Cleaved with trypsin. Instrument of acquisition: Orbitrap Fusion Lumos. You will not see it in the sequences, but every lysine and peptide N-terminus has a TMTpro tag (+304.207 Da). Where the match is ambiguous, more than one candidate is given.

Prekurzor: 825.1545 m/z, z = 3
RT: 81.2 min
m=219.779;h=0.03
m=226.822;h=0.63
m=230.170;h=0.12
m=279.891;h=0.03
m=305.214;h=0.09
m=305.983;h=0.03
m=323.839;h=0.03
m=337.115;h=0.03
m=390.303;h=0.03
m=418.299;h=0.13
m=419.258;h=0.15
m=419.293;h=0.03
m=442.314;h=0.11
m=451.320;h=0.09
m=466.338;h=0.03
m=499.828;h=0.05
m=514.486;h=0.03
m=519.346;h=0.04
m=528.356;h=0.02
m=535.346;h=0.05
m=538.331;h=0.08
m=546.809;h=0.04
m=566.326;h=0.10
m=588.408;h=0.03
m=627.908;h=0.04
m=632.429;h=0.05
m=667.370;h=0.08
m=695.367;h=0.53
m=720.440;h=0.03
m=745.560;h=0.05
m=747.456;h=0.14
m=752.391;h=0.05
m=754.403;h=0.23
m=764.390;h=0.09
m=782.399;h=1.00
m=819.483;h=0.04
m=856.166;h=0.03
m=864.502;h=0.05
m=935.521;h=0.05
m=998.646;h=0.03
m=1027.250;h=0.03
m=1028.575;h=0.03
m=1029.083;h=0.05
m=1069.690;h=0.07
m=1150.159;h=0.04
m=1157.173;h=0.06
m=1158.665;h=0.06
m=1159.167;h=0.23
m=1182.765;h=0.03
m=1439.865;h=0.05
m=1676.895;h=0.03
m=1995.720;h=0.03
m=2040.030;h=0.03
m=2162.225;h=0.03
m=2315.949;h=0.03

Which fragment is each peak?
451.32 = y1 +K, 442.31 = y2++ +K, 998.65 = y3 +D, 499.83 = y3++, 1069.69 = y4 +A, 535.35 = y4++, 1182.77 = y5 +I, 1439.87 = y8 +GEA, 720.44 = y8++, 1028.58 = y14++, 418.30 = b1 +I, 519.35 = b2 +T, 632.43 = b3 +L, 747.46 = b4 +N(deam), 935.52 = b6 +MG, 390.30 = a1, 819.48 = parent-NH3+++, 305.21 = tag ion, 1029.08 = y14++ iso1

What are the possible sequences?
ITLN(deam)MGVGEAIADKK (very high)

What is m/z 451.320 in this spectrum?
m/z 451.320 is y1: the last residue (K), charge 1+.

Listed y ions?
y1, y2, y3, y4, y5, y8 and y14.

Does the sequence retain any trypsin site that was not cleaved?
Cleavage did not occur after K14; the total is 1.

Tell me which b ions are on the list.
b1, b2, b3, b4 and b6.